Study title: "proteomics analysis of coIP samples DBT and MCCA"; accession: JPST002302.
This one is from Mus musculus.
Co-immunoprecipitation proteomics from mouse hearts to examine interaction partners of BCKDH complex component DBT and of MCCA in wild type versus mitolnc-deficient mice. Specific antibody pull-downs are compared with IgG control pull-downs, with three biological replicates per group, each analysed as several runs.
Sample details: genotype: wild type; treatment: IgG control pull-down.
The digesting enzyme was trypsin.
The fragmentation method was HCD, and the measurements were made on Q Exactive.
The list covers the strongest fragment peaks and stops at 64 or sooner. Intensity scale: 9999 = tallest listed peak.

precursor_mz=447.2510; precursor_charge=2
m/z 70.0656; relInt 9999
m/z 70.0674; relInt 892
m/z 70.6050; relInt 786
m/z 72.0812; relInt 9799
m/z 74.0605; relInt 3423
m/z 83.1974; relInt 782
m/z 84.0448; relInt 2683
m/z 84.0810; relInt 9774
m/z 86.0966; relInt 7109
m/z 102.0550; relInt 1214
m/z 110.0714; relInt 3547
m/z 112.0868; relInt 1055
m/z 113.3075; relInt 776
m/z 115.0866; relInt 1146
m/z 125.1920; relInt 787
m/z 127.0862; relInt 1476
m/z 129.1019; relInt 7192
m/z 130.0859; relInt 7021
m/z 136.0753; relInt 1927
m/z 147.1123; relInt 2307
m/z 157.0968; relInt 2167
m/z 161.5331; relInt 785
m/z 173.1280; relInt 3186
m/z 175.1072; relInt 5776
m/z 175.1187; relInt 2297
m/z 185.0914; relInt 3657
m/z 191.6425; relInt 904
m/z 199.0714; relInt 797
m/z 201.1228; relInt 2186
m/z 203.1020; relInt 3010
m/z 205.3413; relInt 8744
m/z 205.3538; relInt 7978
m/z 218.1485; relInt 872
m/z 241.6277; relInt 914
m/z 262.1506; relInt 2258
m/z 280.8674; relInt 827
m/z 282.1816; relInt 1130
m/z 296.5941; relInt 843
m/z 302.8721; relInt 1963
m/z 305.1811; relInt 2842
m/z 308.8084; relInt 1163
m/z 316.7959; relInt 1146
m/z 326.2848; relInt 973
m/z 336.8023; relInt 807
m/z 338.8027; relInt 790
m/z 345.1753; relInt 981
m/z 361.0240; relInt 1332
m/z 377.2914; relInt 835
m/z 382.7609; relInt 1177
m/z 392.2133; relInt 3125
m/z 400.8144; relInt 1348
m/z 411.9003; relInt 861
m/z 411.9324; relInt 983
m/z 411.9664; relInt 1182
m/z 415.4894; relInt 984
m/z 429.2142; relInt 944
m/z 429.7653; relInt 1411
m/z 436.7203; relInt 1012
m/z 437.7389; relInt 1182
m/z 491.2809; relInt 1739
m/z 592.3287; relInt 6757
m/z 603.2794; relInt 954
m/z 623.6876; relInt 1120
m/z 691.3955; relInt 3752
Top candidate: TTVTVSSAK
Confidence: 99%
Monoisotopic mass: 892.4866 Da
Precursor mass error: +1.0 ppm
Share of listed intensity explained: 45%
Bonds covered: 7 of 8
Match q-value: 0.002
Precursor neutral mass: 892.487 Da
Peptide ends: one end was not made by the enzyme
Assigned peaks:
* 72.0812 = imm. V
* 74.0605 = a1
* 84.0810 = imm. K-17
* 129.1019 = y1-18
* 130.0859 = y1-17
* 147.1123 = y1
* 175.1072 = a2
* 185.0914 = b2-18
* 201.1228 = y2-17
* 203.1020 = b2
* 218.1485 = y2
* 305.1811 = y3
* 345.1753 = int. VSSA
* 392.2133 = y4
* 491.2809 = y5
* 592.3287 = y6
* 691.3955 = y7